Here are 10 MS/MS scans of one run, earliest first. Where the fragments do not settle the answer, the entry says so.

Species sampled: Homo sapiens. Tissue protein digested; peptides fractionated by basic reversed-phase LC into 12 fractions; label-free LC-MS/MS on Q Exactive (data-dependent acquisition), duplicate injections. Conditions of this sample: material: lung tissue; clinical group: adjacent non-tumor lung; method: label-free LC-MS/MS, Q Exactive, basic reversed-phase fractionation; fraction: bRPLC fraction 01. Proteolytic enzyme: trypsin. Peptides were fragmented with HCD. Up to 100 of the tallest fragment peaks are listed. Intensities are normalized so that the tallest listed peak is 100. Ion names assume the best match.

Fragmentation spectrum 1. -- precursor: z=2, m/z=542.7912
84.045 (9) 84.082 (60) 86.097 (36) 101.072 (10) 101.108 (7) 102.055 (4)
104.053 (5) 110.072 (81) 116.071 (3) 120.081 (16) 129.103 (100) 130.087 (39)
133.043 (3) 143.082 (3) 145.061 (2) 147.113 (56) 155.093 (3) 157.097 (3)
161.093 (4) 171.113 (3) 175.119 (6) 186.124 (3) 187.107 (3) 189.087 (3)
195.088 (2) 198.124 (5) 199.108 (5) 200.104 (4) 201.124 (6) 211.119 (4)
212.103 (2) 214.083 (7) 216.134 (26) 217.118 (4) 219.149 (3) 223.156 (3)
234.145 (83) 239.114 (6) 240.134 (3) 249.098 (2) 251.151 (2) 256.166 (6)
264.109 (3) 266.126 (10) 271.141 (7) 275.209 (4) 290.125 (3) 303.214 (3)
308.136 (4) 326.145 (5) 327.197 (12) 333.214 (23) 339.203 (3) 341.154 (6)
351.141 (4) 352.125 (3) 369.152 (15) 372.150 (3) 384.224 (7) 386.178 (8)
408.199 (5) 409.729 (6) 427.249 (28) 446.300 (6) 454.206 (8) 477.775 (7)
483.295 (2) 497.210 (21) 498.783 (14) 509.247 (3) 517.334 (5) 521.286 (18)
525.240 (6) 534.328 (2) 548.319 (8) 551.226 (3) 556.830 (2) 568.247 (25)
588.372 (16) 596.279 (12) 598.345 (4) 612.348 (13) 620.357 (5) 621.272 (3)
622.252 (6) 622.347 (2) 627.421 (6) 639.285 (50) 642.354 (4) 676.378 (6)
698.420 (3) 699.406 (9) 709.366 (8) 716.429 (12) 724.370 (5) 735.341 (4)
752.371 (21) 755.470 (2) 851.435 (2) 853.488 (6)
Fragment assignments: 147.113 -> y1, 234.145 -> y2, 333.214 -> y3, 446.300 -> y4, 517.334 -> y5, 588.372 -> y6, 716.429 -> y7, 853.488 -> y8, 427.249 -> y8++, 477.775 -> y9++, 369.152 -> b3, 497.210 -> b4, 568.247 -> b5, 639.285 -> b6, 752.371 -> b7, 851.435 -> b8, 129.103 -> y1-H2O, 130.087 -> y1-NH3, 216.134 -> y2-H2O, 217.118 -> y2-NH3, 698.420 -> y7-H2O, 699.406 -> y7-NH3, 214.083 -> b2-H2O, 351.141 -> b3-H2O, 551.226 -> b5-NH3, 621.272 -> b6-H2O, 622.252 -> b6-NH3, 735.341 -> b7-NH3, 341.154 -> a3, 724.370 -> a7, 143.082 -> int AA, 187.107 -> int VS, 200.104 -> int QA, 211.119 -> int TH-CO, 239.114 -> int TH, 256.166 -> int AAI, 266.126 -> int HQ, 271.141 -> int QAA, 384.224 -> int QAAI, 408.199 -> int HQAA, 84.045 -> imm Q-NH3, 84.082 -> imm K-NH3, 86.097 -> imm L/I, 101.072 -> imm Q, 101.108 -> imm K, 110.072 -> imm H
Best match: (+43.01)-STHQAAIVSK, firm, 99%
Modified residues: carbamylation on the N-terminus | Intensity explained: 76% | Protein's organism: Homo sapiens | Observed mass: 1083.568 Da

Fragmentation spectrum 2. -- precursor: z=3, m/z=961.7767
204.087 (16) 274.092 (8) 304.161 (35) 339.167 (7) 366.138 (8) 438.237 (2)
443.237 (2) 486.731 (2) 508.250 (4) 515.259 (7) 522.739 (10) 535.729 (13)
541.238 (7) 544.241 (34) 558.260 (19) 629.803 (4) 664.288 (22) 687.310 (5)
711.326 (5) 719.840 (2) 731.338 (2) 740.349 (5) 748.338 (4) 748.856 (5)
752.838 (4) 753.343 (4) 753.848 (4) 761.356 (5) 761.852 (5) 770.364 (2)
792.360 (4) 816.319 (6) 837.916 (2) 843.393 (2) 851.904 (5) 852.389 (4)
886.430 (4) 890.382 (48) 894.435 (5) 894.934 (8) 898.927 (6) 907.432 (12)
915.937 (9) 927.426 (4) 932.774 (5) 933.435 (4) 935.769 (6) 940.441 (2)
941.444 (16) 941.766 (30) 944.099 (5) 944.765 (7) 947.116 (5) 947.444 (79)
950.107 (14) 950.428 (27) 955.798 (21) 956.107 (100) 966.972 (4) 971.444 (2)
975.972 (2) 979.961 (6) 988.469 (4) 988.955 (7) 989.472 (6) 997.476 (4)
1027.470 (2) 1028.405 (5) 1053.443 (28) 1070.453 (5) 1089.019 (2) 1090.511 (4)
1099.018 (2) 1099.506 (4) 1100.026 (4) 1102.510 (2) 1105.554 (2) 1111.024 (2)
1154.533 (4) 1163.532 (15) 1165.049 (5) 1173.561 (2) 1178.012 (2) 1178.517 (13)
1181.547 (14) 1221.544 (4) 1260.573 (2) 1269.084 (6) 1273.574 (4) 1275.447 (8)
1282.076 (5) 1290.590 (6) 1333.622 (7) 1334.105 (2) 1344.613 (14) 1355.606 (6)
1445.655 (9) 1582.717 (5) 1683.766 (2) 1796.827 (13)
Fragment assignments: 304.161 -> y2, 664.288 -> y6, 890.382 -> y8, 1053.443 -> y9, 1181.547 -> y10, 1344.613 -> y11, 1445.655 -> y12, 1582.717 -> y13, 1683.766 -> y14, 1796.827 -> y15, 898.927 -> y15++, 1099.018 -> y18++, 1163.532 -> y19++, 443.237 -> b4, 558.260 -> b5, 687.310 -> b6, 843.393 -> b7, 486.731 -> b8++, 544.241 -> b9++, 719.840 -> b12++, 770.364 -> b13++, 851.904 -> b14++, 915.937 -> b15++, 997.476 -> b16++, 1290.590 -> b22++, 947.444 -> y16-H2O++, 1090.511 -> y18-NH3++, 1154.533 -> y19-H2O++, 541.238 -> b5-NH3, 1070.453 -> b9-NH3, 535.729 -> b9-NH3++, 711.326 -> b12-NH3++, 761.356 -> b13-H2O++, 761.852 -> b13-NH3++, 907.432 -> b15-NH3++, 988.469 -> b16-H2O++, 988.955 -> b16-NH3++, 1173.561 -> b20-H2O++, 1282.076 -> b22-NH3++, 956.107 -> parent-NH3+++
Best match: (+43.01)-SVGRDEREDITHTYKYPEGSSEER, firm, 99%
Modified residues: carbamylation on the N-terminus | Intensity explained: 60% | Protein's organism: Homo sapiens | Observed mass: 2882.308 Da

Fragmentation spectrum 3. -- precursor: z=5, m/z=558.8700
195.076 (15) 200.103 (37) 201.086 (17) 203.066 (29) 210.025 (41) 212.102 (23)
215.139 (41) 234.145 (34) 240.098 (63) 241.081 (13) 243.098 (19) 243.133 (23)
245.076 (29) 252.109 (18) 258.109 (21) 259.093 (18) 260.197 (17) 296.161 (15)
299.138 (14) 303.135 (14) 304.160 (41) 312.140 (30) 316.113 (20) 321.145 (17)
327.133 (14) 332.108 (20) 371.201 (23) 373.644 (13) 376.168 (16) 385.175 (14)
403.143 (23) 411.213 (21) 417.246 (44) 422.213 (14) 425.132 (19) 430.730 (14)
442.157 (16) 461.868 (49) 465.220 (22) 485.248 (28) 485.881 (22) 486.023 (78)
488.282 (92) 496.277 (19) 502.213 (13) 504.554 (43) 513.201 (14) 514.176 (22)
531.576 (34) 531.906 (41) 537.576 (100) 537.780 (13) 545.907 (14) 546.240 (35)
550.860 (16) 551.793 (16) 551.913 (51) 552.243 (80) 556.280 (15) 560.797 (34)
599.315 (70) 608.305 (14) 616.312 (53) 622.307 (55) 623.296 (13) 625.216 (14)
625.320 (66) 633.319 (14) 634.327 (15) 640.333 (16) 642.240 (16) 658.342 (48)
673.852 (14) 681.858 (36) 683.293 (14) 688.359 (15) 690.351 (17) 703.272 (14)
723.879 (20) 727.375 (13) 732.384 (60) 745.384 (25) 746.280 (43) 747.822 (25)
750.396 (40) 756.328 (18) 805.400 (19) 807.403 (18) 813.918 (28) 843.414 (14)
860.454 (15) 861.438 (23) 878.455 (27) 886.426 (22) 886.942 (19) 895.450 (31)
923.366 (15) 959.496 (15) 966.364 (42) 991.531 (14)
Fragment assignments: 234.145 -> y2, 371.201 -> y3, 485.248 -> y4, 622.307 -> y5, 750.396 -> y6, 878.455 -> y7, 991.531 -> y8, 496.277 -> y8++, 560.797 -> y9++, 625.320 -> y10++, 681.858 -> y11++, 732.384 -> y12++, 813.918 -> y13++, 895.450 -> y14++, 959.496 -> y15++, 860.454 -> y7-H2O, 861.438 -> y7-NH3, 430.730 -> y7-H2O++, 551.793 -> y9-H2O++, 616.312 -> y10-H2O++, 723.879 -> y12-NH3++, 805.400 -> y13-NH3++, 886.942 -> y14-NH3++, 442.157 -> b4-NH3, 316.113 -> int DEA, 332.108 -> int SDE, 403.143 -> int SDEA, 556.280 -> int KYYT
Best match: (+43.01)-AEQSDEAVKYYTLEEIQKHNHSK, firm, 99%
Modified residues: carbamylation on the N-terminus | Intensity explained: 28% | Protein's organism: Homo sapiens | Observed mass: 2789.314 Da

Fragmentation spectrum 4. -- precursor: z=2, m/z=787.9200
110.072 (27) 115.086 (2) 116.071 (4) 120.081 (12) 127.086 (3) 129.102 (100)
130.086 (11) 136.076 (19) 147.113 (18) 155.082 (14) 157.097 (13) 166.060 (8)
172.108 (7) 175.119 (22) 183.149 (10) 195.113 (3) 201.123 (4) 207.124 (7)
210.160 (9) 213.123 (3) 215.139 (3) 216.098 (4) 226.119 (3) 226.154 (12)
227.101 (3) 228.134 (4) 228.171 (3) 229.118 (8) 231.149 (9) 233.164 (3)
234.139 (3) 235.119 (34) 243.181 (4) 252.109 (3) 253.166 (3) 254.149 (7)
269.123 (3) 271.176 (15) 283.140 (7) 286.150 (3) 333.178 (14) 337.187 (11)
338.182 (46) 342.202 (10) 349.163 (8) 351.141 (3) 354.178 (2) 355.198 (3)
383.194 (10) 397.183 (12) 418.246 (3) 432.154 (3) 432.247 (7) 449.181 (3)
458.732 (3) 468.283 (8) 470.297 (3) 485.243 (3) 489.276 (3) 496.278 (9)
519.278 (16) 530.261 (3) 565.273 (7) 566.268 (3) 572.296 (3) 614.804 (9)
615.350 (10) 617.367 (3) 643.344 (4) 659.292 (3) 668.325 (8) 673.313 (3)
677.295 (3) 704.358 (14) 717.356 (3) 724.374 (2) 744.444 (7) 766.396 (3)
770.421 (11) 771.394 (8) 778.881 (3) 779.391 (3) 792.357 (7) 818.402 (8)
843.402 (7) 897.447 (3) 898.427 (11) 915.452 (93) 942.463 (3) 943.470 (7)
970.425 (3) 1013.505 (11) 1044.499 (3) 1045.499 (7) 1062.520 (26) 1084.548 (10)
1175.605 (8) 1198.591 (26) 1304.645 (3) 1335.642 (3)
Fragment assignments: 147.113 -> y1, 333.178 -> y3, 432.247 -> y4, 519.278 -> y5, 704.358 -> y7, 818.402 -> y8, 915.452 -> y9, 1062.520 -> y10, 1175.605 -> y11, 1304.645 -> y12, 172.108 -> b1, 271.176 -> b2, 572.296 -> b10++, 129.102 -> y1-H2O, 130.086 -> y1-NH3, 897.447 -> y9-H2O, 898.427 -> y9-NH3, 1045.499 -> y10-NH3, 253.166 -> b2-H2O, 254.149 -> b2-NH3, 383.194 -> b3-NH3, 496.278 -> b4-NH3, 643.344 -> b5-NH3, 243.181 -> a2, 779.391 -> parent-NH3++, 269.123 -> int PNG, 342.202 -> int VEL, 397.183 -> int PNGQ, 120.081 -> imm F
Best match: (+43.01)-KVELFPNGQSVGEK, good, 90%
Modified residues: carbamylation on the N-terminus | Intensity explained: 46% | Protein's organism: Homo sapiens | Observed mass: 1573.825 Da

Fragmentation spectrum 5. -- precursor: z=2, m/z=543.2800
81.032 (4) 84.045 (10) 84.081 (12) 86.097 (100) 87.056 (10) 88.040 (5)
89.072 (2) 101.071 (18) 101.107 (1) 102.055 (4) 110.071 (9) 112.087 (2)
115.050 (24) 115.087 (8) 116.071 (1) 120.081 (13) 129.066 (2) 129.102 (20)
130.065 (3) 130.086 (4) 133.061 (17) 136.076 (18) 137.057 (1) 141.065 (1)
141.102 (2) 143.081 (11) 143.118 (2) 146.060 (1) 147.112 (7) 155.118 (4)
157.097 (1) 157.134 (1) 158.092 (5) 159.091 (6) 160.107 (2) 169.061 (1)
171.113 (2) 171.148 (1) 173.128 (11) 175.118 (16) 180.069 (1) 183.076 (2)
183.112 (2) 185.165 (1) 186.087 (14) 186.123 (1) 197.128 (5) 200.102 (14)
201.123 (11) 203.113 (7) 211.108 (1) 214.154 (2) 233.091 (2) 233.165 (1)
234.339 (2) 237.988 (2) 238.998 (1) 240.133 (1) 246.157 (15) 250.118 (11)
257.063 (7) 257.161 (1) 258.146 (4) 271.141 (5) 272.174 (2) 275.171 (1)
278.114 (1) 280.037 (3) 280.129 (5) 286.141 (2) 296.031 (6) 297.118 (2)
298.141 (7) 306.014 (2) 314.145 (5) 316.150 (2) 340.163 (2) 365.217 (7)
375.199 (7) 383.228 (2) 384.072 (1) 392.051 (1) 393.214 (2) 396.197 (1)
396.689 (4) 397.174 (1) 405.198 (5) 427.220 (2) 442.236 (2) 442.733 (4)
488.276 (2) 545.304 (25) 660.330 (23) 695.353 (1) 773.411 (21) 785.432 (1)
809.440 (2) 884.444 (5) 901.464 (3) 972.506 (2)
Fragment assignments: 175.118 -> y1, 246.157 -> y2, 375.199 -> y3, 488.276 -> y4, 545.304 -> y5, 660.330 -> y6, 773.411 -> y7, 901.464 -> y8, 972.506 -> y9, 158.092 -> y1-NH3, 884.444 -> y8-NH3, 442.236 -> y8-H2O++, 442.733 -> y8-NH3++, 157.097 -> a2, 286.141 -> int LDG, 84.045 -> imm E-H2O, 86.097 -> imm L/I, 88.040 -> imm D, 101.071 -> imm Q, 102.055 -> imm E, 112.087 -> imm R-NH3
Best match: (+42.01)-AAQLDGLEAR, good, 90%
Modified residues: acetylation on the N-terminus | Intensity explained: 42% | Protein's organism: Homo sapiens | Observed mass: 1084.545 Da

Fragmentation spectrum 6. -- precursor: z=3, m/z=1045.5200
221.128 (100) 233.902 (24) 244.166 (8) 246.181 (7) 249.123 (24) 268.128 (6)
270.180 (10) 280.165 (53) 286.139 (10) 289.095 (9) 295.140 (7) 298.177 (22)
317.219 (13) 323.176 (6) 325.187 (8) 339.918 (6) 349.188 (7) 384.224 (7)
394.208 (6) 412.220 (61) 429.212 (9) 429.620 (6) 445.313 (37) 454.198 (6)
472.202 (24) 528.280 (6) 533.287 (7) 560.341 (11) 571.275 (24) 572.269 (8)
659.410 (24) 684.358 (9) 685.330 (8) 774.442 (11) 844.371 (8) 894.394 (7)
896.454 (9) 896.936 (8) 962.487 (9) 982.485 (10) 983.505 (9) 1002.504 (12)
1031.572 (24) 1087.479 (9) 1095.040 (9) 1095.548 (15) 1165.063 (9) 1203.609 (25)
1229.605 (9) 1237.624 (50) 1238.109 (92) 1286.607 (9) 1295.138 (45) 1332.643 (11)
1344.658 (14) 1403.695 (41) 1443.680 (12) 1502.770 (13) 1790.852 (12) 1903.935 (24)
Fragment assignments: 246.181 -> y2, 317.219 -> y3, 445.313 -> y4, 560.341 -> y5, 659.410 -> y6, 774.442 -> y7, 1031.572 -> y9, 1203.609 -> y11, 1332.643 -> y12, 1403.695 -> y13, 1502.770 -> y14, 1790.852 -> y16, 1903.935 -> y17, 1095.040 -> y20++, 1237.624 -> y23++, 249.123 -> b2, 1002.504 -> b10, 429.212 -> b4-H2O, 528.280 -> b5-H2O, 221.128 -> a2, 268.128 -> int PST-H2O, 280.165 -> int PTV-H2O, 286.139 -> int PST, 289.095 -> int C(+57.02)Q, 298.177 -> int PTV, 412.220 -> int PTVN, 472.202 -> int PSTGE, 571.275 -> int PSTGEV, 1095.548 -> y20++ M+1
Best match: TFPTVNPSTGEVIC(+57.02)QVAEGDKEDVDKAVK isolated at M+1, fair, 65% / TFPTVN(+0.98)PSTGEVIC(+57.02)QVAEGDKEDVDKAVK, speculative, 20%
A deamidated peptide is hard to tell from a heavier isotope of the unmodified one.
Protein's organism: Homo sapiens | Observed mass: 3133.538 Da (M+1 peak)

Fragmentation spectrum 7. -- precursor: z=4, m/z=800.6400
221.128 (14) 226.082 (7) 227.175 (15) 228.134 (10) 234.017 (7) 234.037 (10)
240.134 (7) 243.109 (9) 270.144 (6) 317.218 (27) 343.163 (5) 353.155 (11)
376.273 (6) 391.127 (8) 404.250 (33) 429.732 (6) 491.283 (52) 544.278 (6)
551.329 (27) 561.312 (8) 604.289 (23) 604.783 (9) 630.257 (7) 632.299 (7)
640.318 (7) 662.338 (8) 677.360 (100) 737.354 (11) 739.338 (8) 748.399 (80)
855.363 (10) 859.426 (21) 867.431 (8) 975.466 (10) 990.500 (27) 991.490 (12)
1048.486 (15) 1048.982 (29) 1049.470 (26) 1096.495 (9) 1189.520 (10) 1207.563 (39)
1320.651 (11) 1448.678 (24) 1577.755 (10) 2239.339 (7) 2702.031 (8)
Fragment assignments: 317.218 -> y3, 404.250 -> y4, 491.283 -> y5, 677.360 -> y6, 748.399 -> y7, 990.500 -> y9, 227.175 -> b2, 1207.563 -> b11, 604.289 -> b11++, 1320.651 -> b12, 1577.755 -> b14, 1048.486 -> b18++, 859.426 -> y8-NH3, 429.732 -> y8-H2O++, 561.312 -> b5-H2O, 228.134 -> int LN, 243.109 -> int NQ, 353.155 -> int QSH, 391.127 -> int C(+57.02)TE, 1048.982 -> b18++ M+1
Best match: LIQSHPESAEDLQEKC(+57.02)TELNQAWSSLGK isolated at M+1, good, 90%
Modified residues: carbamidomethylation on C16 | Intensity explained: 66% | Protein's organism: Homo sapiens | Observed mass: 3198.531 Da (M+1 peak)

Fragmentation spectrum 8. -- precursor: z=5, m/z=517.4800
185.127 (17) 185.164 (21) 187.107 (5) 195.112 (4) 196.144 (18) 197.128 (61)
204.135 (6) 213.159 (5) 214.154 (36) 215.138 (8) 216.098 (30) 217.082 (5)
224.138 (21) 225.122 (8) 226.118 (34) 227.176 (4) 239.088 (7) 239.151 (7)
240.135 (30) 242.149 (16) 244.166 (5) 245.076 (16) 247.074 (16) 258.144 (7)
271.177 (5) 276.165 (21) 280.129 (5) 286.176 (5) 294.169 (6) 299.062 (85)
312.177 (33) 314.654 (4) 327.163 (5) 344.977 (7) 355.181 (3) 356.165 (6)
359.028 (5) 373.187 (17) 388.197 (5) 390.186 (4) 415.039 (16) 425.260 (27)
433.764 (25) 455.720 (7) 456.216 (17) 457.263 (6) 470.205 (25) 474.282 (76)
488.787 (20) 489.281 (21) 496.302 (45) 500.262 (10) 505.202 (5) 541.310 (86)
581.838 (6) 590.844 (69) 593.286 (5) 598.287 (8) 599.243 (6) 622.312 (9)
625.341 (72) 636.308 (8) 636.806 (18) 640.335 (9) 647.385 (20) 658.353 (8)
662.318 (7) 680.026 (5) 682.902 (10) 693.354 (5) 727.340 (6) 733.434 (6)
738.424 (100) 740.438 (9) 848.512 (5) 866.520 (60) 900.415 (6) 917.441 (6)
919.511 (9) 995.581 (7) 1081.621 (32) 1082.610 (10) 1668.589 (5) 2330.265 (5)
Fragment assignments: 312.177 -> y2, 425.260 -> y3, 496.302 -> y4, 625.341 -> y5, 738.424 -> y6, 866.520 -> y7, 433.764 -> y7++, 1081.621 -> y9, 541.310 -> y9++, 590.844 -> y10++, 647.385 -> y11++, 682.902 -> y12++, 733.434 -> y13++, 489.281 -> y13+++, 919.511 -> y16++, 242.149 -> b2, 373.187 -> b3, 294.169 -> y2-H2O, 848.512 -> y7-H2O, 488.787 -> y8-H2O++, 581.838 -> y10-H2O++, 224.138 -> b2-H2O, 225.122 -> b2-NH3, 355.181 -> b3-H2O, 356.165 -> b3-NH3, 470.205 -> b4-H2O, 599.243 -> b5-H2O, 727.340 -> b6-H2O, 636.308 -> b11-H2O++, 636.806 -> b11-NH3++, 214.154 -> a2, 185.127 -> int AL, 185.164 -> int LV-CO, 187.107 -> int VS, 213.159 -> int LV, 216.098 -> int SQ, 217.082 -> int DE-CO, 226.118 -> int PQ, 240.135 -> int EK-H2O, 245.076 -> int DE, 247.074 -> int MD, 258.144 -> int EK, 286.176 -> int TAL, 658.353 -> int PQFTAL
Best match: QLMDEKPQFTALVSQKLEALHR isolated at M+1, good, 90%
Modified residues: none | Intensity explained: 67% | Protein's organism: Homo sapiens | Observed mass: 2582.364 Da (M+1 peak)

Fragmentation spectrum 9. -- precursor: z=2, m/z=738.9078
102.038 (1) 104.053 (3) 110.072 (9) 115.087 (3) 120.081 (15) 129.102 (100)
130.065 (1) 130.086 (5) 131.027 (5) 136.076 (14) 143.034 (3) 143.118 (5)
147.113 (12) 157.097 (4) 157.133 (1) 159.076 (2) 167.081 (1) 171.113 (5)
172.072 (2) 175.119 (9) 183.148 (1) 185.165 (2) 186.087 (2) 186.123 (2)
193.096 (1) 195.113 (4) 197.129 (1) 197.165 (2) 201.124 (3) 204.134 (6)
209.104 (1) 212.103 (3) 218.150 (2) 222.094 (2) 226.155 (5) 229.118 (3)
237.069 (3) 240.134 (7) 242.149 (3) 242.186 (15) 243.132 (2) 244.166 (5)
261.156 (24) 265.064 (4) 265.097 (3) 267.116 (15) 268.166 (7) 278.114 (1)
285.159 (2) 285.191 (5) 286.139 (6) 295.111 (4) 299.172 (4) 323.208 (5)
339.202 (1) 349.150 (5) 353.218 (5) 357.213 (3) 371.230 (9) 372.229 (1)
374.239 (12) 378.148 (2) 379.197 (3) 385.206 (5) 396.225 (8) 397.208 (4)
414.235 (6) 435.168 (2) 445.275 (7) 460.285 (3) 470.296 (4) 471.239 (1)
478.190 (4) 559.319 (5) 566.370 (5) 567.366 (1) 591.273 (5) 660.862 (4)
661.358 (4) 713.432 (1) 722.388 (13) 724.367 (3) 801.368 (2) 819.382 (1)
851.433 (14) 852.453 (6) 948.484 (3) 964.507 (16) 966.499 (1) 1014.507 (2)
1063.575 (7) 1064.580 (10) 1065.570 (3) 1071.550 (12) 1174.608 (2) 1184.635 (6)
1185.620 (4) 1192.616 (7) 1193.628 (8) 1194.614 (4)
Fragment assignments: 147.113 -> y1, 204.134 -> y2, 261.156 -> y3, 374.239 -> y4, 445.275 -> y5, 559.319 -> y6, 722.388 -> y7, 964.507 -> y9, 1063.575 -> y10, 1192.616 -> y11, 660.862 -> y12++, 157.097 -> b1, 285.191 -> b2, 414.235 -> b3, 130.086 -> y1-NH3, 186.123 -> y2-H2O, 357.213 -> y4-NH3, 1174.608 -> y11-H2O, 268.166 -> b2-NH3, 396.225 -> b3-H2O, 397.208 -> b3-NH3, 129.102 -> a1, 143.118 -> int IG-CO, 171.113 -> int IG, 186.087 -> int NA, 201.124 -> int EV-CO, 229.118 -> int EV, 242.149 -> int AIG, 243.132 -> int LE, 278.114 -> int YN, 299.172 -> int NAI, 349.150 -> int YNA, 470.296 -> int KEVL, 478.190 -> int EYNA, 136.076 -> imm Y, 661.358 -> y12++ M+1, 1193.628 -> y11 M+1
Best match: (+43.01)-LKEVLEYNAIGGK, firm, 99%
Modified residues: carbamylation on the N-terminus | Intensity explained: 55% | Protein's organism: Homo sapiens | Observed mass: 1475.801 Da

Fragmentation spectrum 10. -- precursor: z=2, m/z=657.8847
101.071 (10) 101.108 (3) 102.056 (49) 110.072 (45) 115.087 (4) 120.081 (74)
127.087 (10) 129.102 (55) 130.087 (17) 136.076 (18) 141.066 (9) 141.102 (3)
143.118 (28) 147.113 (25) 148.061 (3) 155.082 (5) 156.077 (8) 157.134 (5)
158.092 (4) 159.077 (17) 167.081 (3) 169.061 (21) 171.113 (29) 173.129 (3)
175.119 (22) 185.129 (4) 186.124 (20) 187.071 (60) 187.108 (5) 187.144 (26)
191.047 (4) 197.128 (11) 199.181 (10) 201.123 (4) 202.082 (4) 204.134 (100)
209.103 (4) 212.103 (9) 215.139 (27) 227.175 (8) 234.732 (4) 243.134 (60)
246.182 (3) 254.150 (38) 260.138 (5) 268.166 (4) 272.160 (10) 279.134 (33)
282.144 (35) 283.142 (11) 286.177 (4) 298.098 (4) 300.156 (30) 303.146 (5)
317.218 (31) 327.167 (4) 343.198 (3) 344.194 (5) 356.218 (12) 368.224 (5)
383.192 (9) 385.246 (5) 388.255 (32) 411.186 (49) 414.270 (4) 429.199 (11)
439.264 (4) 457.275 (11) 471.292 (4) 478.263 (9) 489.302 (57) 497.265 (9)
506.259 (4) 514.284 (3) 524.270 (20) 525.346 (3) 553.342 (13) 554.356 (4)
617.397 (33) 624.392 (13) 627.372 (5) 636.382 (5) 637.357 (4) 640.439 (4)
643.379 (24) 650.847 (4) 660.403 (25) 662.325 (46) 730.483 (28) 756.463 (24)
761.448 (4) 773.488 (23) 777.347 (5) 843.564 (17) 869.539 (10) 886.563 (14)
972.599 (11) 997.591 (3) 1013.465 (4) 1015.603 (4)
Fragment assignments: 147.113 -> y1, 204.134 -> y2, 317.218 -> y3, 388.255 -> y4, 489.302 -> y5, 660.403 -> y6, 773.488 -> y7, 886.563 -> y8, 187.071 -> b2, 300.156 -> b3, 429.199 -> b4, 129.102 -> y1-H2O, 130.087 -> y1-NH3, 186.124 -> y2-H2O, 187.108 -> y2-NH3, 471.292 -> y5-H2O, 643.379 -> y6-NH3, 756.463 -> y7-NH3, 869.539 -> y8-NH3, 169.061 -> b2-H2O, 282.144 -> b3-H2O, 411.186 -> b4-H2O, 524.270 -> b5-H2O, 637.357 -> b6-H2O, 102.056 -> a1, 159.077 -> a2, 272.160 -> a3, 143.118 -> int GL-CO, 157.134 -> int AI-CO, 171.113 -> int GL, 185.129 -> int AI, 199.181 -> int LL-CO, 215.139 -> int LE-CO, 227.175 -> int LL, 243.134 -> int LE, 268.166 -> int TAI-H2O, 286.177 -> int TAI, 343.198 -> int TAIG, 344.194 -> int K(+43.01)TA, 356.218 -> int LEL, 457.275 -> int LK(+43.01)TA, 101.108 -> imm K
Best match: EGLELLK(+43.01)TAIGK, firm, 99%
Modified residues: carbamylation on K7 | Intensity explained: 60% | Protein's organism: Homo sapiens | Observed mass: 1313.755 Da